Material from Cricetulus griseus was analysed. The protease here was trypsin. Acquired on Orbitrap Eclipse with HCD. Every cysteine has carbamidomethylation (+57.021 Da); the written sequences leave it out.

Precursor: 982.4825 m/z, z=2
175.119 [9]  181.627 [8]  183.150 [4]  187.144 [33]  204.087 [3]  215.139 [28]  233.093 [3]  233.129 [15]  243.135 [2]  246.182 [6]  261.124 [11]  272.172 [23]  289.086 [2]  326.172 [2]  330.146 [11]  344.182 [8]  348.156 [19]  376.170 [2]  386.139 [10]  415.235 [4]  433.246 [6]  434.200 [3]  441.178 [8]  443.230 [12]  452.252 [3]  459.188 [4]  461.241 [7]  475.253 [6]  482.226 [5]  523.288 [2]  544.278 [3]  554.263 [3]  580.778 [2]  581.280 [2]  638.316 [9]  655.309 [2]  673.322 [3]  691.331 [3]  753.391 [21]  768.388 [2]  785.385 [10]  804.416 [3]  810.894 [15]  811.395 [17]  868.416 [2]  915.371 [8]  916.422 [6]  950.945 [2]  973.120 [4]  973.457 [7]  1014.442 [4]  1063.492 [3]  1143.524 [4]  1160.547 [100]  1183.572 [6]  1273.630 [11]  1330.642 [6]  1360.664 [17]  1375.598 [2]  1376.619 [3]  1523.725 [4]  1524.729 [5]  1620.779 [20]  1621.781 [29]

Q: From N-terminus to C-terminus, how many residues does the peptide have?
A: The peptide is 16 residues long.

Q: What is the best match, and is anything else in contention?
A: TLEPYSLPFMFYNDVK (prob. 99%)

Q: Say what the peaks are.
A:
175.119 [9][unassigned]  181.627 [8][unassigned]  183.150 [4][unassigned]  187.144 [33][a2+]  204.087 [3][unassigned]  215.139 [28][b2+]  233.093 [3][unassigned]  233.129 [15][internal-PY-CO]  243.135 [2][internal-LE]  246.182 [6][y2+]  261.124 [11][internal-PY]  272.172 [23][unassigned]  289.086 [2][unassigned]  326.172 [2][b3-H2O+]  330.146 [11][internal-PYS-H2O]  344.182 [8][b3+]  348.156 [19][internal-PYS]  376.170 [2][internal-PFM]  386.139 [10][unassigned]  415.235 [4][unassigned]  433.246 [6][unassigned]  434.200 [3][unassigned]  441.178 [8][unassigned]  443.230 [12][unassigned]  452.252 [3][unassigned]  459.188 [4][unassigned]  461.241 [7][internal-PYSL]  475.253 [6][y4+]  482.226 [5][unassigned]  523.288 [2][unassigned]  544.278 [3][unassigned]  554.263 [3][unassigned]  580.778 [2][y9++]  581.280 [2][y9++ isotope]  638.316 [9][y5+]  655.309 [2][unassigned]  673.322 [3][b6-H2O+]  691.331 [3][b6+]  753.391 [21][unassigned]  768.388 [2][unassigned]  785.385 [10][y6+]  804.416 [3][b7+]  810.894 [15][y13++]  811.395 [17][y13++ isotope]  868.416 [2][unassigned]  915.371 [8][unassigned]  916.422 [6][y7+]  950.945 [2][unassigned]  973.120 [4][unassigned]  973.457 [7][unassigned]  1014.442 [4][unassigned]  1063.492 [3][y8+]  1143.524 [4][y9-NH3+]  1160.547 [100][y9+]  1183.572 [6][unassigned]  1273.630 [11][y10+]  1330.642 [6][unassigned]  1360.664 [17][y11+]  1375.598 [2][unassigned]  1376.619 [3][unassigned]  1523.725 [4][y12+]  1524.729 [5][y12+ isotope]  1620.779 [20][y13+]  1621.781 [29][y13+ isotope]

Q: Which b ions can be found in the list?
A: b2, b3, b6 and b7.

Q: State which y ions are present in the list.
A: y2, y4, y5, y6, y7, y8, y9, y10, y11, y12 and y13.

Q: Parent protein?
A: EMILIN-2 (I79_019976, G3I8U4), residues 1051 to 1066; number of other genes with the same peptide: 3.

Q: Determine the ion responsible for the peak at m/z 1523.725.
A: Peak at m/z 1523.725, assigned y12+: the last 12 residues (YSLPFMFYNDVK), charge 1+.